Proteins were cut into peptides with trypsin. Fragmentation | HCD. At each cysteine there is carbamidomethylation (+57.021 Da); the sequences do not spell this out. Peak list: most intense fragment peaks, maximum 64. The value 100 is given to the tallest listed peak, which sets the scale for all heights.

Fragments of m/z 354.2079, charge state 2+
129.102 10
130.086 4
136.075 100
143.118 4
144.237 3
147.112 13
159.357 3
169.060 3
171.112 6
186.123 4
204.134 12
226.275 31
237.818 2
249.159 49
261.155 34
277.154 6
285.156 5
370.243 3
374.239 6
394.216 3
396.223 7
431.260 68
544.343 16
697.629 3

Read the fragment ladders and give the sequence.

Charge 2+ and m/z 354.2079 put the neutral mass of the precursor at 706.401 Da.

From a start of water plus a proton (19.018), the y ions read from the C-terminal end:
y1 147.112: +128.094 = K
y2 204.134: +57.022 = G
y3 261.155: +57.021 = G
y4 374.239: +113.084 = L/I
y5 431.260: +57.021 = G
y6 544.343: +113.083 = L/I
The whole peptide (MH+) lies 163.07 above the last y ion, matching Y

The peptide in the match is YIGLGGK, at 706.401 Da by calculation. The ladders do not distinguish L from I.

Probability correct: 0.99
Peak annotations: 147.112 [y1], 204.134 [y2], 261.155 [y3], 374.239 [y4], 431.260 [y5], 544.343 [y6], 277.154 [b2], 129.102 [y1-H2O], 130.086 [y1-NH3], 186.123 [y2-H2O], 249.159 [a2], 143.118 [int(IG-CO)], 171.112 [int(IG)], 285.156 [int(GLGG)], 136.075 [immonium Y]